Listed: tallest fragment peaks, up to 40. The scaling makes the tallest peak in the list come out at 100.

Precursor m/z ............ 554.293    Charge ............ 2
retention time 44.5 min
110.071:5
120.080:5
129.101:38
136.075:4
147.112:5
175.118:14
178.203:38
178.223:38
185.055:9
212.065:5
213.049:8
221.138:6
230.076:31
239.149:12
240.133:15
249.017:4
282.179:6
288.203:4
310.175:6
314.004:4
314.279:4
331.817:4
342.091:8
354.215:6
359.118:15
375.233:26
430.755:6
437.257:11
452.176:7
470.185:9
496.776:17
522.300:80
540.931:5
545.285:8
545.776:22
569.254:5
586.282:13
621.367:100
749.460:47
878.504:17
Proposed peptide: DNEKVFSLR (prob. 0.99)
Modified residues: none
Theoretical neutral mass: 1106.5720 Da
Order not shown by the fragments: none
Peak annotations:
immonium F: 120.08
y1: 175.12
b2-H2O: 212.07
b2-NH3: 213.05
b2: 230.08
y2: 288.20
b3-NH3: 342.09
b3: 359.12
y3: 375.23
y7-H2O 2+: 430.76
b4-NH3: 470.19
y8 2+: 496.78
y4: 522.30
parent-H2O 2+: 545.29
parent-NH3 2+: 545.78
b5-NH3: 569.25
b5: 586.28
y5: 621.37
y6: 749.46
y7: 878.50

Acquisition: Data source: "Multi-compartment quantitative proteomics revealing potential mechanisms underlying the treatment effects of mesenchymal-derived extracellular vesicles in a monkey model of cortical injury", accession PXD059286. Species: Macaca mulatta. Experimental condition: material: depleted plasma; health: cortical injury of primary motor cortex; time: 14 days after injury (before second infusion). Proteins were proteolysed with trypsin. The instrument was Orbitrap Fusion Lumos, and the fragmentation method was HCD.